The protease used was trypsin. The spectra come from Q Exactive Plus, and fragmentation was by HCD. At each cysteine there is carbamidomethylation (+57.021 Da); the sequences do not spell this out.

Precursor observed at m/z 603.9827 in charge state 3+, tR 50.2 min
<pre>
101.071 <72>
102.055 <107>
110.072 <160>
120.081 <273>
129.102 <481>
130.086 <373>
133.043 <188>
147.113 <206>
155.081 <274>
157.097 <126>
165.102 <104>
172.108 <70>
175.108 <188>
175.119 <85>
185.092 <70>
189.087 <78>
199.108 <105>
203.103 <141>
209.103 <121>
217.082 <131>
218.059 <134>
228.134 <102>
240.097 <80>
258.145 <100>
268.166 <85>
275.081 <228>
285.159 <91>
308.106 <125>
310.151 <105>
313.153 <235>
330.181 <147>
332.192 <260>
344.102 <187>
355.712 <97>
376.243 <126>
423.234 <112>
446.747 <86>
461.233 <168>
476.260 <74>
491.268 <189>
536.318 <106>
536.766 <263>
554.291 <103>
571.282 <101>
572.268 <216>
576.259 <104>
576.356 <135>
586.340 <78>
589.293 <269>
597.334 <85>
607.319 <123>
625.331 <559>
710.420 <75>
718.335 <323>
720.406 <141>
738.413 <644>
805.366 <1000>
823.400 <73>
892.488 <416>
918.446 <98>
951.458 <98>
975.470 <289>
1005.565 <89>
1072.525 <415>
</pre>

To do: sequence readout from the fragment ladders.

With a charge of 3+, the precursor at m/z 603.9827 amounts to 1808.926 Da as a neutral molecule.

y fragments, read from the C-terminus, starting with one water and one proton (19.018):
y1 147.113: +128.095 = K
y3 332.192: +185.079 = a gap that could be A + N, or G + Q
y4 461.233: +129.041 = E
y5 589.293: +128.060 = Q
y6 718.335: +129.042 = E
y7 805.366: +87.031 = S
y8 918.446: +113.080 = L/I
y9 975.470: +57.024 = G
y10 1072.525: +97.055 = P
Going from the last y ion to the whole peptide (MH+): 737.41 = unidentified residues

b ions in order from the N-terminus, measured from a proton (1.007):
b2 203.103: +202.096 = a gap that could be A + M, or T + T
b? 554.291: +351.188 = unidentified residues
b? 625.331: +71.040 = A
b? 738.413: +113.082 = L/I
b? 892.488: +154.075 = a gap that could be G + P
b? 1005.565: +113.077 = L/I

What the steps support is (202.096 Da)(351.188 Da)ALPGLSEQE(185.079 Da)K; they leave the rest open. Mass does not tell L from I, so L stands for either.

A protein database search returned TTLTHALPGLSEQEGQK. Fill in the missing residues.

Gap 202.096 -> TT (202.095)
Gap 351.188 -> LTH (351.191)
Gap 185.079 -> GQ (185.080)
The peptide's calculated mass is 1808.927 Da.

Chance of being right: 0.99
Annotated peaks:
  147.113 y1
  332.192 y3
  461.233 y4
  589.293 y5
  718.335 y6
  805.366 y7
  918.446 y8
  975.470 y9
  1072.525 y10
  536.766 y10 2+
  203.103 b2
  554.291 b5
  625.331 b6
  738.413 b7
  892.488 b9
  446.747 b9 2+
  1005.565 b10
  129.102 y1-H2O
  130.086 y1-NH3
  258.145 y2-NH3
  571.282 y5-H2O
  572.268 y5-NH3
  185.092 b2-H2O
  607.319 b6-H2O
  720.406 b7-H2O
  175.108 a2
  597.334 a6
  710.420 a7
  155.081 PG internal
  189.087 SE-CO internal
  209.103 HA internal
  217.082 SE internal
  268.166 LPG internal
  310.151 THA internal
  423.234 LTHA internal
  101.071 imm. Q
  102.055 imm. E
  110.072 imm. H